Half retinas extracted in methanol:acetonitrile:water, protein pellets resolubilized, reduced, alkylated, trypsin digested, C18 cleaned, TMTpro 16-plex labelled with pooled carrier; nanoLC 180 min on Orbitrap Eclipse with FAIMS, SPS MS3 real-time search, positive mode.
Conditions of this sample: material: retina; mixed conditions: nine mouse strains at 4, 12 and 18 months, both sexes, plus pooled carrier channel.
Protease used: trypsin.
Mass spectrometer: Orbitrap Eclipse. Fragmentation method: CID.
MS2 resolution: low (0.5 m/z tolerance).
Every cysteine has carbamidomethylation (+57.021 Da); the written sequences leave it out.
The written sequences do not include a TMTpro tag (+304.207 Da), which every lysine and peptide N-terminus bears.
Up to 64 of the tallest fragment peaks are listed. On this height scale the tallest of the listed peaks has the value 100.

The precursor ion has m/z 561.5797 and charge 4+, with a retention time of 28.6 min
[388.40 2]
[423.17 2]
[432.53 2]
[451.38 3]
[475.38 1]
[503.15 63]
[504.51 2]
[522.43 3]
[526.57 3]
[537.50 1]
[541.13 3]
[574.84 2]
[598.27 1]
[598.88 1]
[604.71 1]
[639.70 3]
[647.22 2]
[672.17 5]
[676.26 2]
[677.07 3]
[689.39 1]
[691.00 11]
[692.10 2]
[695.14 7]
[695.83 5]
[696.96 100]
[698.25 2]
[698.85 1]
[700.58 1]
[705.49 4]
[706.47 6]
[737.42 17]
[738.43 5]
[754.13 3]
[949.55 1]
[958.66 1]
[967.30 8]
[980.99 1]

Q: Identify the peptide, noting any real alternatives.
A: RQGESKPDSQAK (98%)

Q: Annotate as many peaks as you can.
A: b4(2+) at 388.40 | y1 at 451.38 | b8(3+) at 503.15 | y2 at 522.43 | y7(2+) at 691.00 | y4 at 737.42 | y4 M+1 at 738.43 | b8(2+) at 754.13

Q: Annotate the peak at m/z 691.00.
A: mz=691.00; ion=y7(2+); description=the last 7 residues (KPDSQAK), charge 2+

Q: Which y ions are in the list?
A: y1, y2, y4 and y7.

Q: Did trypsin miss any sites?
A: 1 skipped, after R1.